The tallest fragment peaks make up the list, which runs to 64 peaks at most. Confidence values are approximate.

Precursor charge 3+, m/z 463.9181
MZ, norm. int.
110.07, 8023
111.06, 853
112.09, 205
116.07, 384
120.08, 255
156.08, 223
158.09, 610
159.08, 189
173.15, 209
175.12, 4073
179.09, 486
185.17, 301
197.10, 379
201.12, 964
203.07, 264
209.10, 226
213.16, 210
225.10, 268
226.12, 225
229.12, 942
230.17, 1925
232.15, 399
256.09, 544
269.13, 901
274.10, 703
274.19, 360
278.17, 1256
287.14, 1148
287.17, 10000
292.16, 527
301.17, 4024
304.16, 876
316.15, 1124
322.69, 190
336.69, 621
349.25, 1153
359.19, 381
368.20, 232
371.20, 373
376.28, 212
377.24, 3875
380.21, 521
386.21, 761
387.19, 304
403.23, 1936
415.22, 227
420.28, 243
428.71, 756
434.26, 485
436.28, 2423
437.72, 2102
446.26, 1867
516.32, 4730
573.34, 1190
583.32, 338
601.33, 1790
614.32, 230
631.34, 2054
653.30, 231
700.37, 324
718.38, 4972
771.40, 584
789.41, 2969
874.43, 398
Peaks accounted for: 175.12: y1 +R, 304.16: y2 +E, 403.23: y3 +V, 516.32: y4 +I, 631.34: y5 +N(deam), 718.38: y6 +S, 789.41: y7 +A, 377.24: b1 +(tmt)-F, 601.33: b3 +SH, 301.17: b3²⁺, 336.69: b4²⁺ +A, 380.21: b5²⁺ +S, 874.43: b6 +N(deam), 437.72: b6²⁺, 158.09: y1-NH3, 287.14: y2-NH3, 386.21: y3-NH3, 614.32: y5-NH3, 700.37: y6-H2O, 771.40: y7-H2O, 446.26: b2-H2O, 583.32: b3-H2O, 292.16: b3-H2O²⁺, 371.20: b5-H2O²⁺, 428.71: b6-H2O²⁺, 349.25: a1, 436.28: a2, 573.34: a3, 159.08: internal AS, 185.17: internal IV-CO, 197.10: internal SH-CO, 201.12: internal N(deam)I-CO, 203.07: internal SN(deam), 209.10: internal HA, 213.16: internal IV, 225.10: internal SH, 229.12: internal N(deam)I, 256.09: internal ASN(deam)-H2O, 274.10: internal ASN(deam), 316.15: internal SN(deam)I, 387.19: internal ASN(deam)I, 415.22: internal SN(deam)IV, 110.07: immonium H, 112.09: immonium R-NH3, 120.08: immonium F, 230.17: tag ion
Candidate peptides:
- (tmt)-FSHASN(deam)IVER (0.99)
Mods: a TMT 6/10/11-plex tag on the N-terminus and deamidation on N6
Molecular formula: C58[13C]4H97N16[15N]O19
Monoisotopic mass: 1388.7251 Da
Backbone bonds with an ion: 8 of 9
Protein: CoA-binding domain protein (Dhaf_3087, B8G049)
Protein positions: 253-262
Species: Desulfitobacterium hafniense
Neutral mass: 1388.732 Da
Residues the ladder does not order: S2-H3

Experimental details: The sample material stems from Desulfitobacterium hafniense DCB-2. Sample details: strain: DCB-2; material: cells; extract: OFF-Gel peptide fraction; fraction: 05. The digest was prepared with trypsin. Acquisition details: instrument Orbitrap Fusion Lumos, fragmentation HCD.